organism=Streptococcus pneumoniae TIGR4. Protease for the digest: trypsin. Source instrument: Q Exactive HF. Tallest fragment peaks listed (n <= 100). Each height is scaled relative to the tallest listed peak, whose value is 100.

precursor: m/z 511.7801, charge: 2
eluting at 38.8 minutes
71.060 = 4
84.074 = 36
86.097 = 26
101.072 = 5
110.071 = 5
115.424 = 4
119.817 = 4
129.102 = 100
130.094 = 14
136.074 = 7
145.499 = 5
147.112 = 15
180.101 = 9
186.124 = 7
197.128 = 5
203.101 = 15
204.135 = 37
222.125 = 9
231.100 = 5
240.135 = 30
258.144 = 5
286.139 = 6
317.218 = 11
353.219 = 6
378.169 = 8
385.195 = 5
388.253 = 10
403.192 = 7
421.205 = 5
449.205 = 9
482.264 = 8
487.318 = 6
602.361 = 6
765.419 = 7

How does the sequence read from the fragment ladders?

The precursor at m/z 511.7801 with charge 2+ has a neutral mass of 1021.546 Da.

y series from the C-terminal end, starting value H2O + H+ (19.018):
y1 147.112: +128.094 = K
y2 204.135: +57.023 = G
y3 317.218: +113.083 = L/I
y4 388.253: +71.035 = A
y5 487.318: +99.065 = V
y6 602.361: +115.043 = D
y7 765.419: +163.058 = Y
Last y ion to whole peptide (MH+): 257.13 = a mass that would fit A + W, or E + K, or R + T

From a start of one proton (1.007), the b ions read from the N-terminal end:
b2 258.144: +257.137 = a mass that would fit E + K, or R + T
b3 421.205: +163.061 = Y

Combined: [257.137]YDVALGK. These steps give only the mass of each gap. Any L could be I.

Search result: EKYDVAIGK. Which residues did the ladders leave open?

257.137: EK, 257.138 by calculation
Total: 1021.544 Da calculated, 1021.546 Da from the precursor.

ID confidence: 0.99
Explained peaks: Imm-L/I = 86.097, y1-H2O = 129.102, Imm-Y = 136.074, y1 = 147.112, y2-H2O = 186.124, y2 = 204.135, b2-H2O = 240.135, b2 = 258.144, int. DVA = 286.139, y3 = 317.218, y4 = 388.253, b3-H2O = 403.192, b3 = 421.205, int. YDVA = 449.205, y5 = 487.318, y6 = 602.361, y7 = 765.419